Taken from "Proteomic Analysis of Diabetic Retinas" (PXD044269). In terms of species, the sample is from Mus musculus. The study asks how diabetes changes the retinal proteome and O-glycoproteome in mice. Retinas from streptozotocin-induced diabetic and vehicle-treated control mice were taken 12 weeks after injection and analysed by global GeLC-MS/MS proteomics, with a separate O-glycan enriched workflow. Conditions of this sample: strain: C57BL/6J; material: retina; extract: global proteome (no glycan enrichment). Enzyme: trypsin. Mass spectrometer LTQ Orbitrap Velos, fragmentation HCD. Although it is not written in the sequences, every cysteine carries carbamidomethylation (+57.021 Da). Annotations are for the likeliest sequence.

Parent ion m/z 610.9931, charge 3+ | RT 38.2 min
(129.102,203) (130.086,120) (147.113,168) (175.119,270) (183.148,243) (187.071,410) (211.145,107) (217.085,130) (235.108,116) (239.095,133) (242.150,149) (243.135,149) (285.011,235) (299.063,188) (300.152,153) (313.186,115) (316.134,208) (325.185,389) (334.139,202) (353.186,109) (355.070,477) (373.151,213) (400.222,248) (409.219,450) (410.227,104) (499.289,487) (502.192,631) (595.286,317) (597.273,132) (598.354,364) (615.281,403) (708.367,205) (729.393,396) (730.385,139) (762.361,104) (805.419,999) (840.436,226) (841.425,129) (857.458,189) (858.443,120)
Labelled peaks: {"y1+ +K": 147.113, "y4+ +D(-18.01)GV": 400.222, "y5+ +V": 499.289, "y6+ +V": 598.354, "y7+ +M": 729.393, "y8+ +Q": 857.458, "b7+": 762.361, "y1-H2O+": 129.102, "y1-NH3+": 130.086, "y8-NH3+": 840.436}
Suggested sequence: LGFSEVELVQMVVD(-18.01)GVK
ID confidence: tentative